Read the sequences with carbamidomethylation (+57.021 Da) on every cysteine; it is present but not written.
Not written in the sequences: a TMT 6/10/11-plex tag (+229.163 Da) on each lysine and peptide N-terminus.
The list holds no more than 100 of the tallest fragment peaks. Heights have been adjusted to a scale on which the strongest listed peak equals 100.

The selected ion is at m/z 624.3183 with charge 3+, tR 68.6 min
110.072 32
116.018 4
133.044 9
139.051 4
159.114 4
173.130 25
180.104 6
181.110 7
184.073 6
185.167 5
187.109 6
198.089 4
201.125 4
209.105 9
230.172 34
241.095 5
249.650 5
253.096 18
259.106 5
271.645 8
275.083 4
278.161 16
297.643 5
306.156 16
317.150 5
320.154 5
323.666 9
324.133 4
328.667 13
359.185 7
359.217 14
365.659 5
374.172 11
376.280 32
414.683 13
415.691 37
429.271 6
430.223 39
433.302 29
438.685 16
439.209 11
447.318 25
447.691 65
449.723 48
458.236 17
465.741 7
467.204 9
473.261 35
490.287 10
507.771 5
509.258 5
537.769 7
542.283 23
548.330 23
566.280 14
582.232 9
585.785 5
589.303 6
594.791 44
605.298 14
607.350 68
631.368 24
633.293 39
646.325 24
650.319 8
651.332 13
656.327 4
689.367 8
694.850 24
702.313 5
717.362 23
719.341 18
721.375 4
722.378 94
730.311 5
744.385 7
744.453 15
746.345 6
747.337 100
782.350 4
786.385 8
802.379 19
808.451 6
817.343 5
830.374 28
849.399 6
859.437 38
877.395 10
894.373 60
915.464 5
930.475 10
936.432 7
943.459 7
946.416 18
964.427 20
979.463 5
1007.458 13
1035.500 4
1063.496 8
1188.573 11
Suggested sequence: AQCGACSVIM[Oxidation]DGK [fairly high]
Modified residues: oxidation on M10; Theoretical neutral mass: 1869.9153 Da; Error: +9.5 ppm; Cleavages seen: 10 of 12
Fragment ions: 230.172 (cleaved tag), 376.280 (y1), 433.302 (y2), 646.325 (b4), 631.368 (y4-CH4SO), 548.330 (y3), 717.362 (b5), 964.427 (b7), 946.416 (b7-H2O), 744.453 (y5-CH4SO), 877.395 (b6), 133.044 (immonium C(cam)), 1063.496 (b8), 689.367 (a5), 936.432 (a7), 589.303 (b3), 429.271 (b2), 849.399 (a6), 808.451 (y5), 1035.500 (a8)
Likely co-fragmented peptide: ENCNM[Oxidation]IVSLGGGSAHDCAK, 4+, precursor 624.31. Ions: 447.318 (y2), 473.261 (b2), 607.350 (y3), 633.293 (b3), 722.378 (y4), 747.337 (b4), 859.437 (y5), 894.373 (b5), 930.475 (y6), 1007.458 (b6), 1188.573 (y10)

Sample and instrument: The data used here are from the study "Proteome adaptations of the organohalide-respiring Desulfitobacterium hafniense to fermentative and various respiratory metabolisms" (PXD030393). The sample was taken from Desulfitobacterium hafniense DCB-2. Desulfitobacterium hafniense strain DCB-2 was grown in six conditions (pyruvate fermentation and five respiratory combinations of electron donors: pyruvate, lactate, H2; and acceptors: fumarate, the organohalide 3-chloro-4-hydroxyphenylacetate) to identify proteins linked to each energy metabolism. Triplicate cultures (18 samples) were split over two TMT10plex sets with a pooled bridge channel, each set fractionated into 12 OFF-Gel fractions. Sample details: strain: DCB-2; material: cells; extract: OFF-Gel peptide fraction; fraction: 05. The enzyme used for digestion was trypsin. Instrument used: Orbitrap Fusion Lumos. Fragmentation used: HCD.